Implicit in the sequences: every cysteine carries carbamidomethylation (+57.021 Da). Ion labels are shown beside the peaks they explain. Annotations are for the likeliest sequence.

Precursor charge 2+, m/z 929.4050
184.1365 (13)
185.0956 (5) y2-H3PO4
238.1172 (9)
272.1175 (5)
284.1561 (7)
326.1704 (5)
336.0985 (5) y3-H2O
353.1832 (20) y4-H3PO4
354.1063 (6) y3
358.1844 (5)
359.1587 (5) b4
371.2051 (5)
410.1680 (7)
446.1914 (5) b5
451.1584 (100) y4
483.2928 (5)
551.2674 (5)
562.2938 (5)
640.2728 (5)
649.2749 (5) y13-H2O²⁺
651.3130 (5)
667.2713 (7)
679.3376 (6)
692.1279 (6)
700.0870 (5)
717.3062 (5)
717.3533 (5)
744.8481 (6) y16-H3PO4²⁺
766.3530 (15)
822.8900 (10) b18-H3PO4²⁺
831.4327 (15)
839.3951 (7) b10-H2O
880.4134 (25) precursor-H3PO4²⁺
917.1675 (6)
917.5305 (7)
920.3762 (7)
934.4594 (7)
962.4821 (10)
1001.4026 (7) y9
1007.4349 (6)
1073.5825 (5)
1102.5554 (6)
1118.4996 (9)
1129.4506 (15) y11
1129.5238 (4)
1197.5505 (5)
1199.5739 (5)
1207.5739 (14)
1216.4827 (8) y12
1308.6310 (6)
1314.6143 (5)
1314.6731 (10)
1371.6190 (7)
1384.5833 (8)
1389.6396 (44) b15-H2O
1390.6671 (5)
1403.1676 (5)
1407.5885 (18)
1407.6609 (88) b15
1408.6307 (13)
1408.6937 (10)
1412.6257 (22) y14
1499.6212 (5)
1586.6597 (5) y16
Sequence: EAASSPVSGAADHQVPAS(+79.97)P
Confidence: 99%
Modified residues: phosphorylation on S18
Monoisotopic mass: 1856.7942 Da
Intensity explained: 54%
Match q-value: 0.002
Peptide ends: one end was not made by the enzyme

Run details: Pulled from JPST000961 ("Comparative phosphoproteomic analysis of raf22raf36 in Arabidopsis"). Species sampled: Arabidopsis thaliana. The peptides result from digestion with trypsin. Note that the instrument was TripleTOF 5600.